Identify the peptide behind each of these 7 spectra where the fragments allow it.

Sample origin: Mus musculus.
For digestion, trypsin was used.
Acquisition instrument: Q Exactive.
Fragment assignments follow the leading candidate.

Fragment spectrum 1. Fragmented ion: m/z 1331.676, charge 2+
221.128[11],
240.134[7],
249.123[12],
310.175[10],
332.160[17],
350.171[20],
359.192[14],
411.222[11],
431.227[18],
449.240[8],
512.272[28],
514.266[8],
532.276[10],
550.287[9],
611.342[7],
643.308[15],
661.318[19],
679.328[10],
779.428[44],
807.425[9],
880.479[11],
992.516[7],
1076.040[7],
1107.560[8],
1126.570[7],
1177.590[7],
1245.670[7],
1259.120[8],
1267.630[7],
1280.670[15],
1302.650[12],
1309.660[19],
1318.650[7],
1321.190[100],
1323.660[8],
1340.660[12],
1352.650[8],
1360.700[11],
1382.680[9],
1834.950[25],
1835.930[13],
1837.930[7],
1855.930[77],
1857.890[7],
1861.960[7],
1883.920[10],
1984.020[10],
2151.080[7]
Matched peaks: 221.128 = a2, 249.123 = b2, 310.175 = y2, 332.160 = b3-H2O, 350.171 = b3, 359.192 = internal TEK, 411.222 = y3, 431.227 = b4-H2O, 449.240 = b4, 512.272 = y4, 532.276 = b5-H2O, 550.287 = b5, 611.342 = y5, 661.318 = b6-H2O, 679.328 = b6, 779.428 = y7, 807.425 = b7, 880.479 = y8, 992.516 = y18++, 1076.040 = b20++, 1107.560 = y20++, 1126.570 = b21++, 1245.670 = b11, 1302.650 = y12, 1360.700 = b12, 1837.930 = y17-H2O, 1855.930 = y17, 1883.920 = b17, 1984.020 = y18, 2151.080 = b20
Interpretation: TFTVTEKPEVIDASELTPAVTTYK + a sodium ion in place of a proton (+21.982 Da) (site open) [high]
Source protein: Immunoglobulin G-binding protein G (spg, P06654)
Species: Streptococcus sp.
Measured neutral mass: 2661.337 Da

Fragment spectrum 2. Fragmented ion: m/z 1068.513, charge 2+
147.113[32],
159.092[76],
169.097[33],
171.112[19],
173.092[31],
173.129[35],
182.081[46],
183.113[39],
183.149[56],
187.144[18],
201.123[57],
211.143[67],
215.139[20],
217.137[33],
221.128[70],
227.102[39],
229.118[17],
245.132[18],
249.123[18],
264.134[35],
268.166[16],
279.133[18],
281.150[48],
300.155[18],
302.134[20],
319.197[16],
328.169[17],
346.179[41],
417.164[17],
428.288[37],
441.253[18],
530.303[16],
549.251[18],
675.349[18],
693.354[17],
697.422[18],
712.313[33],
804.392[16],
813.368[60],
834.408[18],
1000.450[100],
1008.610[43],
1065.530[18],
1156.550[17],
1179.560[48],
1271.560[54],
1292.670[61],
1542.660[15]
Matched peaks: 182.081 = y1, 217.137 = a2, 245.132 = b2, 281.150 = y2, 300.155 = internal AEV, 302.134 = internal TAE, 328.169 = b3-H2O, 346.179 = b3, 417.164 = internal DTAE, 441.253 = b4-H2O, 530.303 = b5, 675.349 = b6-H2O, 693.354 = b6, 804.392 = b7-H2O, 1065.530 = b10, 1179.560 = b11, 1292.670 = b12
Interpretation: LMTIAYESGVNLFDTAEVY [very high]
Monoisotopic mass: 2135.0133 Da
Matched intensity: 29%
Source protein: Voltage-gated potassium channel subunit beta-1 (Kcnab1, P63143)
Species: Mus musculus
Measured neutral mass: 2135.011 Da
Order taken from the database: L1-M2, I4-A5, E7-V10, F13-E17

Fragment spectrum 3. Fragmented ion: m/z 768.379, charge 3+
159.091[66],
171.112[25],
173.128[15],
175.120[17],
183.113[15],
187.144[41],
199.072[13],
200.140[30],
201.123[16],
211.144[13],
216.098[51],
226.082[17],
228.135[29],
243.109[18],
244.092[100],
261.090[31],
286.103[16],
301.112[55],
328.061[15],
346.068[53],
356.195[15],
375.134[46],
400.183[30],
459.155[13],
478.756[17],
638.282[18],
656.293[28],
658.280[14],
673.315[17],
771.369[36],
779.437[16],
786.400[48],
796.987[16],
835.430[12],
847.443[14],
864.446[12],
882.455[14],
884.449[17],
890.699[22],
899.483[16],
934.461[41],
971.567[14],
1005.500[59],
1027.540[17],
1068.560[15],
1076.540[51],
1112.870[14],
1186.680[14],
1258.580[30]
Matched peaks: 216.098 = a2, 226.082 = b2-H2O, 244.092 = b2, 301.112 = b3, 356.195 = y4-H2O, 375.134 = internal MEN, 400.183 = b4, 656.293 = b7-NH3, 673.315 = b7, 786.400 = b8, 882.455 = b9-NH3, 899.483 = b9, 1027.540 = b11, 1258.580 = y12-H2O
Interpretation: NEGVSSVLLGASNAEQLMENIGA [high]
Monoisotopic mass: 2302.1111 Da
Matched intensity: 37%
Source protein: Voltage-gated potassium channel subunit beta-2 (Kcnab2, P62482)
Species: Mus musculus
Measured neutral mass: 2302.115 Da
Order taken from the database: N1-E2, S5-V7, G10-A11, S12-A23

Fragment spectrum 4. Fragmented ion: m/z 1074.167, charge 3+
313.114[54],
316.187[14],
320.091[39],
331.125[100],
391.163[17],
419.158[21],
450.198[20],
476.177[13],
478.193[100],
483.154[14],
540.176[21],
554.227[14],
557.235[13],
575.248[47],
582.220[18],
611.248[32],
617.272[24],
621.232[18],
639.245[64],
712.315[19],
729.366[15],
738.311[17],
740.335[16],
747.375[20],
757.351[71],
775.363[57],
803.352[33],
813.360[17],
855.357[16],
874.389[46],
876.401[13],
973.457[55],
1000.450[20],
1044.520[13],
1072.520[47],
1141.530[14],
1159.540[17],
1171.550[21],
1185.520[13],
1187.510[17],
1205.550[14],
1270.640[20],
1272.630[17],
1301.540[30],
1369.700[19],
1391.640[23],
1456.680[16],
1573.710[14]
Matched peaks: 313.114 = b3-H2O, 316.187 = y3, 320.091 = internal GDM[Oxidation], 331.125 = b3, 419.158 = internal GDM[Oxidation]V, 450.198 = a4, 478.193 = b4, 483.154 = internal YGDM[Oxidation], 557.235 = b5-H2O, 575.248 = b5, 617.272 = internal PDAFW, 757.351 = b7-H2O, 775.363 = b7, 803.352 = internal PDAFWW, 855.357 = y8, 1205.550 = b11, 1391.640 = b12
Interpretation: DSQFPSIPDAFWWAVVSMTTVGYGDM[Oxidation]VPT [high]
Monoisotopic mass: 3219.4569 Da
Matched intensity: 49%
Source protein: Potassium voltage-gated channel subfamily A member 2 (Kcna2, P63141)
Species: Mus musculus
Measured neutral mass: 3219.479 Da
Order taken from the database: D1-Q3, S6-I7, P8-F11, W13-V21, G22-M26, V27-T29

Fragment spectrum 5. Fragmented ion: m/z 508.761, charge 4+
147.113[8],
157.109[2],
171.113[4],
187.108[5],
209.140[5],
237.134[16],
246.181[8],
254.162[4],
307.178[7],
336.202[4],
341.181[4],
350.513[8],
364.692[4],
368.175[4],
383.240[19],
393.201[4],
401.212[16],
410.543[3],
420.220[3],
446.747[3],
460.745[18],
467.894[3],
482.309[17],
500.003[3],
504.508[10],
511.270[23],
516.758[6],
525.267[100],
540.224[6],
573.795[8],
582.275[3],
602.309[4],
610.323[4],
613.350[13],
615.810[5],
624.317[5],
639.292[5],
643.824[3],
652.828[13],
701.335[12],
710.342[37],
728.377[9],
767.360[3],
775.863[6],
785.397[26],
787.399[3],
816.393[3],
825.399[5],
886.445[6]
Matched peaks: 147.113 = y1, 187.108 = b3-H2O++, 237.134 = b2-NH3, 246.181 = y2, 254.162 = b2, 307.178 = y5++, 336.202 = internal VHV, 350.513 = b8+++, 364.692 = y6++, 368.175 = internal MVH, 383.240 = y3, 393.201 = y7++, 460.745 = b7++, 482.309 = y4, 504.508 = precursor-NH3++++, 516.758 = b8-NH3++, 525.267 = b8++, 573.795 = b9++, 613.350 = y5, 615.810 = b10-NH3++, 624.317 = b10++, 643.824 = b11-H2O++, 652.828 = b11++, 701.335 = b12-H2O++, 710.342 = b12++, 728.377 = y6, 775.863 = b13++, 785.397 = y7, 816.393 = b14-H2O++, 825.399 = b14++, 886.445 = y8
Interpretation: RPHRPFEEPTGN[Deamidated]MVHVK [very high]
Monoisotopic mass: 2031.0109 Da
Matched intensity: 80%
Source protein: Transmembrane protein 240 (Tmem240, B2RWJ3)
Species: Mus musculus
Measured neutral mass: 2031.015 Da
Order taken from the database: R1-P2, H3-E7

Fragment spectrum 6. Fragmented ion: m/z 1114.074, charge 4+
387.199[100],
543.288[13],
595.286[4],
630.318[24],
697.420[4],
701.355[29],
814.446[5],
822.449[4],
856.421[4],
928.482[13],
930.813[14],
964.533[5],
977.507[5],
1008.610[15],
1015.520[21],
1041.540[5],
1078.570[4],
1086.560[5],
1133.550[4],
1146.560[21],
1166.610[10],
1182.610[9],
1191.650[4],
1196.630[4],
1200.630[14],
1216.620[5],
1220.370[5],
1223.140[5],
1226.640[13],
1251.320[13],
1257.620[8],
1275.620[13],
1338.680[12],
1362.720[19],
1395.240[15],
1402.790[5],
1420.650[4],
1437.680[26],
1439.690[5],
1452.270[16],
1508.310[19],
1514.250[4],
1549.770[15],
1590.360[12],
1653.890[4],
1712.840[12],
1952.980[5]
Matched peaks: 387.199 = y3, 543.288 = y5, 595.286 = internal PGQSPQ, 630.318 = y6, 701.355 = y7, 814.446 = y8, 928.482 = y9, 977.507 = b16++, 1015.520 = y10, 1041.540 = b17++, 1146.560 = y11, 1182.610 = b20++, 1200.630 = b11, 1251.320 = b32+++, 1338.680 = b23++, 1395.240 = b24++, 1420.650 = y13-NH3, 1437.680 = y13, 1452.270 = y26++, 1508.310 = b26++, 1549.770 = b13, 1653.890 = b28++, 1712.840 = b14
Interpretation: SLLHSN[Deamidated]GITYLYWYLQKPGQSPQLLLYQMSNLASGVPDR as its M+1 isotope [moderate]; alternatively SLLHSNGITYLYWYLQ[Deamidated]KPGQSPQLLLYQMSNLASGVPDR as its M+1 isotope [very low]
Measured neutral mass: 4452.267 Da (M+1 peak)

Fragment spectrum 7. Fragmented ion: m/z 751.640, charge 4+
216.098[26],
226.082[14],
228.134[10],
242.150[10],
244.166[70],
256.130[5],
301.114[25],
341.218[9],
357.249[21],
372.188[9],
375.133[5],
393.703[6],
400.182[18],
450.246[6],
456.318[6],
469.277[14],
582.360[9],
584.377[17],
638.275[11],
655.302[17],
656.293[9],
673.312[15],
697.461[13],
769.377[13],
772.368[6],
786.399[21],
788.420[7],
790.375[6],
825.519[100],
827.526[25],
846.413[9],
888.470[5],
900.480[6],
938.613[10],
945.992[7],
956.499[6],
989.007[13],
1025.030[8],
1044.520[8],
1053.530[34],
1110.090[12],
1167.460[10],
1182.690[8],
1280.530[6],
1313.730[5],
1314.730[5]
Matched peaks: 216.098 = a2, 226.082 = b2-H2O, 228.134 = internal NI, 242.150 = internal QL, 244.166 = y2, 301.114 = b3, 341.218 = internal IQV, 357.249 = y3, 372.188 = a4, 400.182 = b4, 456.318 = y4, 584.377 = y5, 655.302 = b7-H2O, 656.293 = b7-NH3, 673.312 = b7, 697.461 = y6, 769.377 = b8-NH3, 786.399 = b8, 825.519 = y8, 888.470 = y16++, 956.499 = b10, 989.007 = y18++, 1044.520 = y20-NH3++
Interpretation: NEGVSSVLLGASNAEQLMENIGAIQVLPK plus a sodium ion in place of a proton (+21.982 Da), site not determined [high]
Source protein: Voltage-gated potassium channel subunit beta-2 (Kcnab2, P62482)
Species: Mus musculus
Measured neutral mass: 3002.531 Da